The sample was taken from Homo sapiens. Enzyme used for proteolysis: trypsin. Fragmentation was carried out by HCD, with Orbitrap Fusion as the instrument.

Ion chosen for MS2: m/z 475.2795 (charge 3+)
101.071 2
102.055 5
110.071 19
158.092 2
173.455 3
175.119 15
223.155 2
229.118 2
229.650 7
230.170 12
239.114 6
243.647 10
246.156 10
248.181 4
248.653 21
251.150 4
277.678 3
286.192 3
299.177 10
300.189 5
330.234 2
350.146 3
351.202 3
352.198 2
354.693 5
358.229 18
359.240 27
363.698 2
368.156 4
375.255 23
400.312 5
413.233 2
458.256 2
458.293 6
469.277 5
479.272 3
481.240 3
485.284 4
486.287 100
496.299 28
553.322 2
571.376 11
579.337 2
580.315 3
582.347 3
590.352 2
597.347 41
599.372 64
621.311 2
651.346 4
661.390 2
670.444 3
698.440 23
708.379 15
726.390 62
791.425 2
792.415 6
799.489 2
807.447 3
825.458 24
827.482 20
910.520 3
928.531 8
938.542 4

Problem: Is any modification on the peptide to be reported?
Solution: Yes, the peptide bears a TMT 6/10/11-plex tag on the N-terminus.

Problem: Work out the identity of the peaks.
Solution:
101.071	immonium Q
102.055	immonium E
110.071	immonium H
158.092	y(1)-NH3
175.119	y(1)
223.155	internal HL-CO
229.118	internal VE
230.170	tag ion
239.114	internal TH
246.156	y(2)
248.653	y(4)(2+)
251.150	internal HL
299.177	y(5)(2+)
330.234	a(1)
350.146	internal ETH-H2O
352.198	internal THL
354.693	y(6)-H2O(2+)
358.229	b(1)
359.240	y(3)
363.698	y(6)(2+)
368.156	internal ETH
413.233	y(7)(2+)
458.293	a(2)
469.277	prec-H2O(3+)
479.272	y(4)-NH3
481.240	internal ETHL
486.287	b(2)
496.299	y(4)
571.376	a(3)
579.337	y(5)-H2O
580.315	y(5)-NH3
582.347	b(3)-NH3
597.347	y(5)
599.372	b(3)
670.444	a(4)
698.440	b(4)
708.379	y(6)-H2O
726.390	y(6)
799.489	a(5)
807.447	y(7)-H2O
825.458	y(7)
827.482	b(5)
910.520	b(6)-H2O
928.531	b(6)
938.542	y(8)

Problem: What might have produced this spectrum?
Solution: (+229.16)-QQLVETHLAR (99%)